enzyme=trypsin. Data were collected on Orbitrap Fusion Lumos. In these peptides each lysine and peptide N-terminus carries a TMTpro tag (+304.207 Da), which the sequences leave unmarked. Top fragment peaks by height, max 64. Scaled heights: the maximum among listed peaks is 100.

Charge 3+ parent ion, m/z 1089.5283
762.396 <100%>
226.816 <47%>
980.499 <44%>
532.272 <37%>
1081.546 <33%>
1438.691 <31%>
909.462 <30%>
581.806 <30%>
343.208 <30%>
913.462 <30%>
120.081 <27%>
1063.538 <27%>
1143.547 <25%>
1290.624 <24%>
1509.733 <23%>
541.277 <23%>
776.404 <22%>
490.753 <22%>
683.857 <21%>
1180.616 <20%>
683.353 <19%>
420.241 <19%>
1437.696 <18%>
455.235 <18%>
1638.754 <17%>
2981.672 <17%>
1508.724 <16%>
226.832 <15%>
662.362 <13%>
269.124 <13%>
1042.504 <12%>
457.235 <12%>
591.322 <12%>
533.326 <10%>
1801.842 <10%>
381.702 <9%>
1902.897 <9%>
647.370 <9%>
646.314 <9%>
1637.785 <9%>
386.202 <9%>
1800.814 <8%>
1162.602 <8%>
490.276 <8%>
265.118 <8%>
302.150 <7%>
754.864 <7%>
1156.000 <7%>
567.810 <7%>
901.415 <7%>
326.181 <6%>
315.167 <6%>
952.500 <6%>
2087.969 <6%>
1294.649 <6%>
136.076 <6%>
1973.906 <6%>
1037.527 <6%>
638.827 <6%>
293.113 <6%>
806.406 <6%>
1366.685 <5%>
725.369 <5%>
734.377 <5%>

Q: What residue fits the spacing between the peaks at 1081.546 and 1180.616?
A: The observed gap, 99.070, agrees with the residue mass of valine (V), 99.068.

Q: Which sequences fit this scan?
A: DLNDFATVNATYEAFFTEHNATFPAR
How sure: 99%

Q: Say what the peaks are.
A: Imm-F 120.081 | Imm-Y 136.076 | TY internal 265.118 | YE internal 293.113 | TVN internal 315.167 | y3-NH3 326.181 | y3 343.208 | ATVN internal 386.202 | b1 420.241 | y8++ 457.235 | y4 490.276 | b2 533.326 | y5 591.322 | b3 647.370 | y6 662.362 | y13++ 754.864 | b4 762.396 | y7 776.404 | b5 909.462 | y8 913.462 | a6 952.500 | b6 980.499 | y9 1042.504 | b7-H2O 1063.538 | b7 1081.546 | y10 1143.547 | b8-H2O 1162.602 | b8 1180.616 | y11 1290.624 | b9 1294.649 | y12 1437.696 | y12 M+1 1438.691 | y13 1508.724 | y13 M+1 1509.733 | y14 1637.785 | y15 1800.814

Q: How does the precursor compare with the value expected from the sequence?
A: The m/z calculates to 1089.5286, so the error is -0.3 ppm.

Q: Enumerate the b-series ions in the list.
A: b1, b2, b3, b4, b5, b6, b7, b8 and b9.

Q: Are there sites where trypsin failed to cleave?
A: No, none.

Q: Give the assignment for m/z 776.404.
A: The ion observed at m/z 776.404 is y7. It represents the last 7 residues (NATFPAR), charge 1+.